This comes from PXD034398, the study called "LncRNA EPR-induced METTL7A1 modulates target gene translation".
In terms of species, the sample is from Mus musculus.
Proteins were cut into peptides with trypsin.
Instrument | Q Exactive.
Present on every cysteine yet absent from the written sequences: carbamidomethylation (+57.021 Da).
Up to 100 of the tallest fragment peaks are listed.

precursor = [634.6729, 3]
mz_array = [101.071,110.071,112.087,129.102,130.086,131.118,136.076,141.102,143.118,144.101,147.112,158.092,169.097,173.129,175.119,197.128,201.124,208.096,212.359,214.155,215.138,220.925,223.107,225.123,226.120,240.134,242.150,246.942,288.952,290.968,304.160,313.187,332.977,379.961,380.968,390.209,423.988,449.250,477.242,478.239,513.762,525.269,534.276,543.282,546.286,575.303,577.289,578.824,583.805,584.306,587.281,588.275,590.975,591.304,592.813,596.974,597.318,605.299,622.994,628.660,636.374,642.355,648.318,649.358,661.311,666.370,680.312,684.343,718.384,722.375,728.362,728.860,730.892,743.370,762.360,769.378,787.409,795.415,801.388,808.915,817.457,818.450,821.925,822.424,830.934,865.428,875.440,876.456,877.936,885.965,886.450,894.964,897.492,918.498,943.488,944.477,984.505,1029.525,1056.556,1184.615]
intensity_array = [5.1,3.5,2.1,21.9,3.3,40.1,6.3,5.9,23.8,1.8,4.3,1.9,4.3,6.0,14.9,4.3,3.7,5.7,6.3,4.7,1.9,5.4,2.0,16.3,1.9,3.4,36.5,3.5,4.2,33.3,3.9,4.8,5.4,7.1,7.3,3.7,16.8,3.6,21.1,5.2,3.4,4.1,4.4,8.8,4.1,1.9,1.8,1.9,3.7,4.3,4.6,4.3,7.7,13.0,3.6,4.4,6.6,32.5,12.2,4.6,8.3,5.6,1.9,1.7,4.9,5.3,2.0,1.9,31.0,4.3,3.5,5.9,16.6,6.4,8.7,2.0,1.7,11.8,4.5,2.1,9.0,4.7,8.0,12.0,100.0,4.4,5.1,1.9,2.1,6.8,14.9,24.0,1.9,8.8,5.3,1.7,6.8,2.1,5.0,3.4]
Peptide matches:
* LQAEEREKTVLQSTNR - confident, 99%
PTMs: none | Chemical formula: C78H136N26O29 | Monoisotopic mass: 1900.9967 Da | Mass error: +0.1 ppm | Matched intensity: 52% | Backbone bonds with an ion: 12 of 15 | Source protein: Cingulin (Cgn, P59242) | Protein's organism: Mus musculus | Precursor neutral mass: 1900.997 Da
Annotated peaks:
y14^2+	830.934
b2	242.150
y5	605.299
y6	718.384
y15^2+	894.964
y4	477.242
y12^2+	730.892
b2-17	225.123
y1	175.119
y15-17^2+	886.450
y14-17^2+	822.424
y13^2+	795.415
y7	817.457
y8	918.498
b9^2+	543.282
y14-18^2+	821.925
b8	984.505
y15-18^2+	885.965
int. TV-28	173.129
y11^2+	666.370
immonium Q	101.071
b3	313.187
a2	214.155
y15^3+	596.974
b9-18^2+	534.276
y12-17^2+	722.375
b10-17^2+	584.306
y5-17	588.275
y3	390.209
int. TV	201.124
b10^2+	592.813
immonium R-17	112.087
y1-17	158.092
b11^2+	649.358